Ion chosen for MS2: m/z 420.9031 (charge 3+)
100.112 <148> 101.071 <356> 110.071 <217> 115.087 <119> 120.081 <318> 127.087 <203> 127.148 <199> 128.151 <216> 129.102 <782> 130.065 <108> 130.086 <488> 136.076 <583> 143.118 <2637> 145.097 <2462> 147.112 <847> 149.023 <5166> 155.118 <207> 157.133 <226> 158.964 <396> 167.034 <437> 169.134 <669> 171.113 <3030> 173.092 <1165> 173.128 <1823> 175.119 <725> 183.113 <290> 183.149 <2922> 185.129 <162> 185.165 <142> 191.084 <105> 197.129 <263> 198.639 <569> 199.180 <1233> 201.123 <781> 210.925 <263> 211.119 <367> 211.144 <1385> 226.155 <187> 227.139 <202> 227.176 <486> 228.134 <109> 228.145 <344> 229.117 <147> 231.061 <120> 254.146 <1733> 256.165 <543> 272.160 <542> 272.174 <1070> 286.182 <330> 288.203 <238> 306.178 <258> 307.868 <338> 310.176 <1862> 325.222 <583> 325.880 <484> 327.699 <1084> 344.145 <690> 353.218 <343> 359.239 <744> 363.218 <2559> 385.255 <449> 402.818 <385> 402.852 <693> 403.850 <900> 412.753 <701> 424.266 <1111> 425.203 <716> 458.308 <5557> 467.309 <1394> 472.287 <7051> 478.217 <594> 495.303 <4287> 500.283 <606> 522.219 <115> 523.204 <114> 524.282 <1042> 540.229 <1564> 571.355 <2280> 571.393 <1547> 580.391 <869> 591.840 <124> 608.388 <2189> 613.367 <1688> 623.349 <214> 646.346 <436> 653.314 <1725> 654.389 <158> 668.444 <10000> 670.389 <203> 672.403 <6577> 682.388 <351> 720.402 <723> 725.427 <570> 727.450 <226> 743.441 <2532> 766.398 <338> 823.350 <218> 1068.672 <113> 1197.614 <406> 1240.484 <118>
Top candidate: ARPVALLDDYK (99%)
Modifications: none
Calculated monoisotopic mass: 1259.6874 Da
Mass error: +0.1 ppm
Bond coverage: 8 of 10
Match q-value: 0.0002
Observed mass: 1259.687 Da
Order taken from the database: A1-R2, P3-V4
Ions assigned:
y1	147.112
y2	310.176
y3	425.203
y4	540.229
y5	653.314
y6	766.398
b2	228.145
b4	424.266
b5	495.303
b6	608.388
y1-H2O	129.102
y1-NH3	130.086
y4-H2O	522.219
y4-NH3	523.204
b2-NH3	211.119
a5	467.309
a6	580.391
Imm-Y	136.076

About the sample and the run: Organism: Nitrososphaera viennensis EN76. Digestion was done with trypsin. The experiment used Q Exactive HF as its mass spectrometer. Where isotope peaks gave a fragment's charge, it was converted to its singly charged m/z.